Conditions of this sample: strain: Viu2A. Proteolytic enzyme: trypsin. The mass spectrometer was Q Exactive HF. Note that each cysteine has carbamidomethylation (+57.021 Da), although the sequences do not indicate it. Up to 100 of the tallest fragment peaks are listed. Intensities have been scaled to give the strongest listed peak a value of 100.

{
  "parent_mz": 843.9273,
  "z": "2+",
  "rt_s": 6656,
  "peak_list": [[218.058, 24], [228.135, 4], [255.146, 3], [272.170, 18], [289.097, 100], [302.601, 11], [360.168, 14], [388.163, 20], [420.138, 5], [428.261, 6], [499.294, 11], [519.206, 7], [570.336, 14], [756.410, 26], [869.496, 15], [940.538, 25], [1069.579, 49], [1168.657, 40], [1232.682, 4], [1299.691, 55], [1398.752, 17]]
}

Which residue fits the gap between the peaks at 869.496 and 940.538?
Observed 71.042, residue mass 71.037, matched to alanine (A).

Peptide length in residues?
Residue count: 16.

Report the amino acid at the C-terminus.
R, that is, arginine.

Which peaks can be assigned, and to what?
272.170: y2, 428.261: y4, 499.294: y5, 570.336: y6, 756.410: y7, 869.496: y8, 940.538: y9, 1069.579: y10, 1168.657: y11, 1299.691: y12, 1398.752: y13, 218.058: b2, 289.097: b3, 388.163: b4, 519.206: b5, 255.146: y2-NH3, 360.168: a4, 228.135: int(GAV)

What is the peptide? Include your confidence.
CGAVMVEALWAAGVPR (prob. 0.99)

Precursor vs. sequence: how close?
The error is +1.1 ppm, given a calculated m/z of 843.9264.

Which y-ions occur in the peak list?
y2, y4, y5, y6, y7, y8, y9, y10, y11, y12 and y13.